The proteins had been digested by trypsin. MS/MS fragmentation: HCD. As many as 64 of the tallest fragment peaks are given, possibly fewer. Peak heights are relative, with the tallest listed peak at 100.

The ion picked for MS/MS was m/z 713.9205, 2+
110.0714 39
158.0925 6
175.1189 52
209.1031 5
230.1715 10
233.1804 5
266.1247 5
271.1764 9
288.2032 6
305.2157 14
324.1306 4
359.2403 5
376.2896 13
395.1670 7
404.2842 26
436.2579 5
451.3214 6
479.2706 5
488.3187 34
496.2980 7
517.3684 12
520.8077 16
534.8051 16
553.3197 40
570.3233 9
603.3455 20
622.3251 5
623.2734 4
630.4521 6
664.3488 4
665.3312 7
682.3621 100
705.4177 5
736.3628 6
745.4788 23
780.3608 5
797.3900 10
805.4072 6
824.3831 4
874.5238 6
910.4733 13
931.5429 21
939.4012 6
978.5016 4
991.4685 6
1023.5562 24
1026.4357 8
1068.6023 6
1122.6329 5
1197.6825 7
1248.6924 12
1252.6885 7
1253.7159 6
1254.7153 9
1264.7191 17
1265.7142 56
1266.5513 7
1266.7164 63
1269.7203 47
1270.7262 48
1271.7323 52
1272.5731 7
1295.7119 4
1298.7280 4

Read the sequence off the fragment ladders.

The precursor has m/z 713.9205 and charge 2+, which gives a neutral mass of 1425.826 Da.

y ladder as read from the C-terminus, with water plus a proton (19.018) as the base:
y1 175.1189: +156.1011 = R
y2 288.2032: +113.0843 = L/I
y3 359.2403: +71.0371 = A
y4 496.2980: +137.0577 = H
y5 553.3197: +57.0217 = G
y6 682.3621: +129.0424 = E
y7 797.3900: +115.0279 = D
y8 910.4733: +113.0833 = L/I
y9 1023.5562: +113.0829 = L/I
Whole peptide (MH+) minus the last y ion: 403.28 = V with the terminal +304.21

b series, reading in from the N-terminus, initial value a proton (1.007):
b1 404.2842: +403.2769 = V with the terminal +304.21
b2 517.3684: +113.0842 = L/I
b3 630.4521: +113.0837 = L/I
b4 745.4788: +115.0267 = D
b5 874.5238: +129.0450 = E
b6 931.5429: +57.0191 = G
b7 1068.6023: +137.0594 = H
MH+ minus water minus the last b ion: 340.22 = an open gap

For the matched peptide, (+304.21)-VILDEGHAIR, the calculated mass is 1425.826 Da. The masses do not tell L from I, so that choice is not read from the ladders.

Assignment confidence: almost certain
Annotated peaks: 110.07: imm. H; 158.09: y1-17; 175.12: y1; 209.10: int. HA; 266.12: int. GHA; 271.18: y2-17; 288.20: y2; 305.22: cleaved tag; 324.13: int. EGH; 359.24: y3; 376.29: a1; 395.17: int. EGHA; 404.28: b1; 479.27: y4-17; 496.30: y4; 517.37: b2; 534.81: b7^2; 553.32: y5; 570.32: b8^2; 630.45: b3; 664.35: y6-18; 665.33: y6-17; 682.36: y6; 745.48: b4; 780.36: y7-17; 797.39: y7; 874.52: b5; 910.47: y8; 931.54: b6; 1023.56: y9; 1068.60: b7